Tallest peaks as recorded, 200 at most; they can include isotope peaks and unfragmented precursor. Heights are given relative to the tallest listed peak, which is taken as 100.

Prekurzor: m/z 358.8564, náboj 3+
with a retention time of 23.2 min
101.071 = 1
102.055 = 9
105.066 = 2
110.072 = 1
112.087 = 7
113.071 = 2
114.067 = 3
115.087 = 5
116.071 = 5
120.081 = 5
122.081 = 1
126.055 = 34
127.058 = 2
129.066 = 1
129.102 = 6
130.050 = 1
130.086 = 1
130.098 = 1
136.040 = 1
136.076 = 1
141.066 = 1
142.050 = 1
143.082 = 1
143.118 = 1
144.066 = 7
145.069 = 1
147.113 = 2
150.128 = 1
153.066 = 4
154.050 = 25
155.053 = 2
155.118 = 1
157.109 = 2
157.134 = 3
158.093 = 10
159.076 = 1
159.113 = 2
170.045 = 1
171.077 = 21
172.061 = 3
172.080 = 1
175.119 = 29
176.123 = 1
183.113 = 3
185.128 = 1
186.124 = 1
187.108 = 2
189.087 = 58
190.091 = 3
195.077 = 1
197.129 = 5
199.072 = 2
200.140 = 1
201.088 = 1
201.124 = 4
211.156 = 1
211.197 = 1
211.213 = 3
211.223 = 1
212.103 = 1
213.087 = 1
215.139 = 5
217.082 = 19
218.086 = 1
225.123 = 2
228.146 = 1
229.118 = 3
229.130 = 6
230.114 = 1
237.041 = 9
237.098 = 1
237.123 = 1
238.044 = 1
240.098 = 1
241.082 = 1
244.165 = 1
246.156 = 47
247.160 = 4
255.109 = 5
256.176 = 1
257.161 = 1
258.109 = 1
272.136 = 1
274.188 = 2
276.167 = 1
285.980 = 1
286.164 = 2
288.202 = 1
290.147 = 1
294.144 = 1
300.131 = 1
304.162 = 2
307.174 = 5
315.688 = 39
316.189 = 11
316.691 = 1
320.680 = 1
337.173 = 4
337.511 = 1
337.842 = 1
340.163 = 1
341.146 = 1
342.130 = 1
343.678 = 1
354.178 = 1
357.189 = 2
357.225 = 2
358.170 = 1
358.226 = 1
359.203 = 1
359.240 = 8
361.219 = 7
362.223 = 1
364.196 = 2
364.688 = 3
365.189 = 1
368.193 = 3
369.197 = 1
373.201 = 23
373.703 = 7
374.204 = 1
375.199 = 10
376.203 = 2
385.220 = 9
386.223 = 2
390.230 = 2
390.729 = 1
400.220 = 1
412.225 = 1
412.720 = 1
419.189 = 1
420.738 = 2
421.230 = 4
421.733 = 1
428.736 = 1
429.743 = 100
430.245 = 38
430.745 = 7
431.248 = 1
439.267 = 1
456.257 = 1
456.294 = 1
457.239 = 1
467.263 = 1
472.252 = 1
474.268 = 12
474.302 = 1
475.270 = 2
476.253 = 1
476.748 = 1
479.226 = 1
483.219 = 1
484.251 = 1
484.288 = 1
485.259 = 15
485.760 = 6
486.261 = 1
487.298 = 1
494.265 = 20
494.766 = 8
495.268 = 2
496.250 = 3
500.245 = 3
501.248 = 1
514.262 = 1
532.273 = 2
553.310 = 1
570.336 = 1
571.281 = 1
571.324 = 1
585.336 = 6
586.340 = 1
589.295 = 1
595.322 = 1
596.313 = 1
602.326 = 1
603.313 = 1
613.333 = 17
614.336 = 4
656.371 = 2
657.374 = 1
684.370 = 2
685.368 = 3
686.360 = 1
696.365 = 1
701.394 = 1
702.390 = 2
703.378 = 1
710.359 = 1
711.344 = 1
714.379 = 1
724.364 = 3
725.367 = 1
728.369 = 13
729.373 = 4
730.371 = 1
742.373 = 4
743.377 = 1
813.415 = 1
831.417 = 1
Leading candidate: SELDRVEAR (prob. 99%)
Modifications: none | Elemental formula: C43H75N15O17 | Precursor error: +0.8 ppm | Matched intensity: 64% | Backbone bonds with an ion: 8 of 8 | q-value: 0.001 | Precursor neutral mass: 1073.547 Da | Residues whose order the peaks leave open: none
Labelled peaks:
102.055: Imm-E
112.087: Imm-R-NH3
157.109: y1-H2O
158.093: y1-NH3
175.119: y1
176.123: y1 13C
189.087: a2
190.091: a2 13C
199.072: b2-H2O
201.088: int EA
201.124: int LD-CO
217.082: b2
218.086: b2 13C
228.146: y2-H2O
229.118: int LD
229.130: y2-NH3
246.156: y2
247.160: y2 13C
256.176: int RV
272.136: int DR
307.174: y5-NH3++
315.688: y5++
316.189: y5++ 13C
316.691: y5++ 13C2
357.189: y3-H2O
364.196: y6-H2O++
364.688: y6-NH3++
365.189: y6-NH3++ 13C
373.201: y6++
373.703: y6++ 13C
374.204: y6++ 13C2
375.199: y3
376.203: y3 13C
385.220: int LDR
386.223: int LDR 13C
420.738: y7-H2O++
421.230: y7-NH3++
421.733: y7-NH3++ 13C
429.743: y7++
430.245: y7++ 13C
430.745: y7++ 13C2
431.248: y7++ 13C3
456.257: y4-H2O
457.239: y4-NH3
474.268: y4
475.270: y4 13C
484.288: int LDRV
485.259: y8-H2O++
485.760: y8-H2O++ 13C
486.261: y8-H2O++ 13C2
494.265: y8++
494.766: y8++ 13C
495.268: y8++ 13C2
500.245: int DRVE
501.248: int DRVE 13C
514.262: int ELDR
728.369: y6-NH3
729.373: y6-NH3 13C
730.371: y6-NH3 13C2

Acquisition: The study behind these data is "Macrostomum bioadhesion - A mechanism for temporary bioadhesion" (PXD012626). Species sampled: Macrostomum lignano. The sample: strain: DV1. The digesting enzyme was trypsin. Tandem mass spectra were obtained on Q Exactive by means of HCD fragmentation.